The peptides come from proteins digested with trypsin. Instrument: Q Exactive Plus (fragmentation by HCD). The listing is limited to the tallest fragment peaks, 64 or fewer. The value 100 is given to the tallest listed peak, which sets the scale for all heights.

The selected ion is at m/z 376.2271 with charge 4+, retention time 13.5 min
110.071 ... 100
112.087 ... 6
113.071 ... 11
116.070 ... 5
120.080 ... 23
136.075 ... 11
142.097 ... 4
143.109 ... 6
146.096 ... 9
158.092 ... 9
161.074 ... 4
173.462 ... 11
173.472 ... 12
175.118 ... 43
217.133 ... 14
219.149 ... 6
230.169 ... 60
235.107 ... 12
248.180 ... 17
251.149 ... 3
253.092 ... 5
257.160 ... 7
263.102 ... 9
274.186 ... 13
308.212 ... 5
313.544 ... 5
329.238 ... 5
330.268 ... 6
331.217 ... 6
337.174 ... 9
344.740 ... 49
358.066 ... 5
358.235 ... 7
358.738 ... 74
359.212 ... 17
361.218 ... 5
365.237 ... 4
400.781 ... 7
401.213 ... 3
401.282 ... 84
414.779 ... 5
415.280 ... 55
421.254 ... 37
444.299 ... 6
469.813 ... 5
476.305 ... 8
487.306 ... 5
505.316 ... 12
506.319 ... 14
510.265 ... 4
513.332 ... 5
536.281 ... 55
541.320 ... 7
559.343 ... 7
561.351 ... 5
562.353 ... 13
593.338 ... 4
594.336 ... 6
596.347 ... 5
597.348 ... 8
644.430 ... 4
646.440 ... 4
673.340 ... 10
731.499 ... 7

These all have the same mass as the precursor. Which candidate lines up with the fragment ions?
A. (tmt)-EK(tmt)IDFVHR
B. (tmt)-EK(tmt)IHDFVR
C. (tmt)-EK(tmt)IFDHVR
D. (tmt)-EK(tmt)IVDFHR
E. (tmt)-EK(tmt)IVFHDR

B. b and y ions matched: 6 for A, 11 for B, 7 for C, 6 for D and 6 for E.

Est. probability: 99%
Annotated peaks:
175.118 y1+
274.186 y2+
421.254 y3+
536.281 y4+
673.340 y5+
337.174 y5++
359.212 b1+
358.738 b2++
415.280 b3++
541.320 b5++
361.218 b5+++
158.092 y1-NH3+
257.160 y2-NH3+
331.217 a1+
235.107 internal-DF-CO
251.149 internal-IH
253.092 internal-HD
263.102 internal-DF
110.071 imm(H)
112.087 imm(R-NH3)
120.080 imm(F)
230.169 intact tag